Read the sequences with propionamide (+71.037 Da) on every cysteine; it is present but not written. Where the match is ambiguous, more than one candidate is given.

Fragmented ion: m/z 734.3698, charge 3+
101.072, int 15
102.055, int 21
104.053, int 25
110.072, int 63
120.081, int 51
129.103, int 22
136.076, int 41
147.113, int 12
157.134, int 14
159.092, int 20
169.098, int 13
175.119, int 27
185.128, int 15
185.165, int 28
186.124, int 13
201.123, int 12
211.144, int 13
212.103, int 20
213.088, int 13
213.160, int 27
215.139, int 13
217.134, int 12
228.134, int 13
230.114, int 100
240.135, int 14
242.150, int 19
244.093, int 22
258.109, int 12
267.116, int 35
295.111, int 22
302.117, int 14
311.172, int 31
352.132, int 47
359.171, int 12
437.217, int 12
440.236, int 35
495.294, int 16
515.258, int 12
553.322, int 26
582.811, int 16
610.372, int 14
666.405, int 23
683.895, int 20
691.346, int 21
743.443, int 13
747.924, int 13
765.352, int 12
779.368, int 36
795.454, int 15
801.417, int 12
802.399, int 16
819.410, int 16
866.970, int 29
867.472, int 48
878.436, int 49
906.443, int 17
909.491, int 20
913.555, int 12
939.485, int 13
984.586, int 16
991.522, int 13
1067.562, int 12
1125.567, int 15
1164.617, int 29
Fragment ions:
m/z 102.055: immonium E
m/z 104.053: immonium M
m/z 110.072: immonium H
m/z 120.081: immonium F
m/z 136.076: immonium Y
m/z 175.119: y1
m/z 217.134: a2
m/z 311.172: internal PNV
m/z 359.171: b3
m/z 440.236: y4
m/z 553.322: y5
m/z 582.811: y11++
m/z 666.405: y6
m/z 795.454: y7
m/z 906.443: b8
m/z 909.491: y8
m/z 1067.562: y10
m/z 1164.617: y11
Assignment: FPNVYGIDMPSANELIAHGR, probability 99%
Calculated monoisotopic mass: 2200.0735 Da
Mass error: +6.4 ppm
Share of listed intensity explained: 33%
Backbone bonds with an ion: 10 of 19
Precursor neutral mass: 2200.088 Da

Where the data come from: Digestion of the proteins employed trypsin. Measurements were performed with Q Exactive as the instrument.